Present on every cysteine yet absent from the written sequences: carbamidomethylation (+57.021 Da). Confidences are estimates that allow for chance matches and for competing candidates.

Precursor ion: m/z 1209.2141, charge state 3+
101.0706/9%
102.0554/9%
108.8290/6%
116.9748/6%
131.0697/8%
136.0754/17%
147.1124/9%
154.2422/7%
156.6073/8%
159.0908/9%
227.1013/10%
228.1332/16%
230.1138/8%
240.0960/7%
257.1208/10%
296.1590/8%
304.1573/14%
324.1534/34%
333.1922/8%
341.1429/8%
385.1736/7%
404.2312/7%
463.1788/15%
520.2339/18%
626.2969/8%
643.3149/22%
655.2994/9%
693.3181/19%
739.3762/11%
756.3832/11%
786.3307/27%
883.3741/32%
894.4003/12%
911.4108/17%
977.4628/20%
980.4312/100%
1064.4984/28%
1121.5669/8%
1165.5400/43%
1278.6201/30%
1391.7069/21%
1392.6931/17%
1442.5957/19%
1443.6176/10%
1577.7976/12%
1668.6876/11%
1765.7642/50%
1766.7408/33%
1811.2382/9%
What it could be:
1. QQPENISNPLYESTTSAPPEPSYDPFTDSEER [0.90]
Formula: C156H229N39O61
Calculated monoisotopic mass: 3624.6016 Da
Precursor error: +5.2 ppm
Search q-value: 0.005
Protein: Stabilin-2 (STAB2, Q8WWQ8)
Residues: 2509-2540
Order not shown by the fragments: P3-N8, P9-L10, Y11-A17, P21-D24, F26-D28, S29-E30, E31-R32
Matched peaks: a1 = 101.0706 | imm. E = 102.0554 | imm. Y = 136.0754 | PE internal = 227.1013 | NI internal = 228.1332 | b2-NH3 = 240.0960 | b2 = 257.1208 | y2 = 304.1573 | PPE internal = 324.1534 | PEN internal = 341.1429 | PSYD internal = 463.1788 | y4 = 520.2339 | PENISN internal = 655.2994 | b6-NH3 = 693.3181 | y13^2 = 786.3307 | y7 = 883.3741 | b8-NH3 = 894.4003 | b8 = 911.4108 | y8 = 980.4312 | b10 = 1121.5669 | y12 = 1442.5957 | y14 = 1668.6876 | y15 = 1765.7642

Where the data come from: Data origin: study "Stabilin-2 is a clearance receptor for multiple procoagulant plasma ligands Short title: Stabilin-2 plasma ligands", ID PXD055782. Source species: Homo sapiens. Conditions of this sample: material: cultured cells incubated with human plasma; treatment: human plasma and biotin (TurboID proximity labeling); extract: streptavidin pull-down of biotinylated proteins. Protein digestion was performed with trypsin. The instrument in this experiment was Q Exactive; ions were fragmented by HCD.